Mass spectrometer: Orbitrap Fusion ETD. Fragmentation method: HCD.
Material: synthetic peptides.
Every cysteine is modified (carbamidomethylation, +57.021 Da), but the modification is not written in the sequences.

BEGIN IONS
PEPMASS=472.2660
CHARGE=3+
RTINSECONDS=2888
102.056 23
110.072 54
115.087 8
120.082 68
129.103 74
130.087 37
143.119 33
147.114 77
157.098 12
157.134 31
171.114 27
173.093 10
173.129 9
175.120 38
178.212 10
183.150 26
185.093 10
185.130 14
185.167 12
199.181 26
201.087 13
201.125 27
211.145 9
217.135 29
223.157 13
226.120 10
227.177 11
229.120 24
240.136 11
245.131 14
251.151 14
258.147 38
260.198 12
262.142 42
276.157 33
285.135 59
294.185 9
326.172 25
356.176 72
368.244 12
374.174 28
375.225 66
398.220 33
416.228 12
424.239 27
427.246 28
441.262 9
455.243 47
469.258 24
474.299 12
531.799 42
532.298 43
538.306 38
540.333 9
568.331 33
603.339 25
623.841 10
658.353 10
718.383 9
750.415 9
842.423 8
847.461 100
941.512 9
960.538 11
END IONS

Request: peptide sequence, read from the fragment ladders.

The precursor sits at m/z 472.2660 with charge 3+, so the neutral mass is 1413.776 Da.

In the y series, reading runs from the C-terminus and begins at water plus a proton (19.018):
y1 147.114: +128.096 = K
y2 276.157: +129.043 = E
y3 375.225: +99.068 = V
y4 474.299: +99.074 = V
y5 603.339: +129.040 = E
y6 750.415: +147.076 = F
y7 847.461: +97.046 = P
y8 960.538: +113.077 = L/I
Beyond the last y ion, up to the whole peptide (MH+): 454.25 = a stretch that the mass alone does not identify

b series (read from the N-terminus; start 1.007, a proton):
b2 171.114: +170.107 = maybe A + V, or G + L/I; order not shown
b4 455.243: +284.129 = maybe F + H; order not shown
b5 568.331: +113.088 = L/I
b? 941.512: +373.181 = a stretch that the mass alone does not identify

What the steps support is [gap 170.107][gap 284.129]LPFEVVEK; they leave the rest open. Each L may be isoleucine.

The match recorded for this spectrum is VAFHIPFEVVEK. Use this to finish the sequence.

- VA: calculated 170.106, observed 170.107
- FH: calculated 284.127, observed 284.129
Peptide mass: 1413.766 Da (calculated).

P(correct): 0.99
What each peak is: 147.114 y1, 276.157 y2, 375.225 y3, 474.299 y4, 603.339 y5, 750.415 y6, 847.461 y7, 424.239 y7^2+, 960.538 y8, 658.353 y11^2+, 171.114 b2, 455.243 b4, 568.331 b5, 941.512 b8, 129.103 y1-H2O, 130.087 y1-NH3, 258.147 y2-H2O, 143.119 a2, 427.246 a4, 540.333 a5, 183.150 internal IP-CO, 201.125 internal EV-CO, 211.145 internal IP, 217.135 internal PF-CO, 223.157 internal HI-CO, 229.120 internal EV, 245.131 internal PF, 251.151 internal HI, 285.135 internal FH, 356.176 internal AFH, 374.174 internal PFE, 398.220 internal FHI, 469.258 internal AFHI, 102.056 immonium E, 110.072 immonium H, 120.082 immonium F